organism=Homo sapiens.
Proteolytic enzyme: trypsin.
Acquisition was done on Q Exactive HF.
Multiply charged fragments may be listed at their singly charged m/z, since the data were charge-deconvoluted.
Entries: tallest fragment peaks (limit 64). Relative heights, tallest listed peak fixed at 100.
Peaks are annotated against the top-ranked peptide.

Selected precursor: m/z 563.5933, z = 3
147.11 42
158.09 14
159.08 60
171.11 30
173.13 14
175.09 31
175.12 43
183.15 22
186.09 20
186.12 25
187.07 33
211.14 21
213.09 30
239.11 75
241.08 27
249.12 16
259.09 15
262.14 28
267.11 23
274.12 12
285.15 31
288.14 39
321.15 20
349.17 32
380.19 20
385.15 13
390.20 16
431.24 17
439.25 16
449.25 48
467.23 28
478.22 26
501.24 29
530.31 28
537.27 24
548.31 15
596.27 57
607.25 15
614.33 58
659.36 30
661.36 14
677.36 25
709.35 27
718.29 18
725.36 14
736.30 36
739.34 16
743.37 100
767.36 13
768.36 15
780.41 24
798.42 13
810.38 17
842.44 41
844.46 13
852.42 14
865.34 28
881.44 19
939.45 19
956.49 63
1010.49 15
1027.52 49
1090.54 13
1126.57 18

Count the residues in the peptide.
14 residues.

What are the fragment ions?
y1 +K at 147.11, y2 +D at 262.14, y3 +S at 349.17, y3^2 at 175.09, y4 +E at 478.22, y5 +E at 607.25, y6 +E at 736.30, y7 +E at 865.34, b2 +HT at 239.11, b4 +PL at 449.25, b6 +VE at 677.36, y6-H2O at 718.29, y13-H2O^2 at 767.36, b4-H2O at 431.24, b5-H2O at 530.31, b6-H2O at 659.36, int(PLVE) at 439.25

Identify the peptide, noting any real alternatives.
HTPLVEFEEEESDK
Probability correct: 99%

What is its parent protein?
Methylcrotonoyl-CoA carboxylase subunit alpha, mitochondrial (MCCC1, Q96RQ3), residues 708 to 721.

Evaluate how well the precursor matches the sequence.
The calculated m/z is 563.5932, so the error is +0.2 ppm.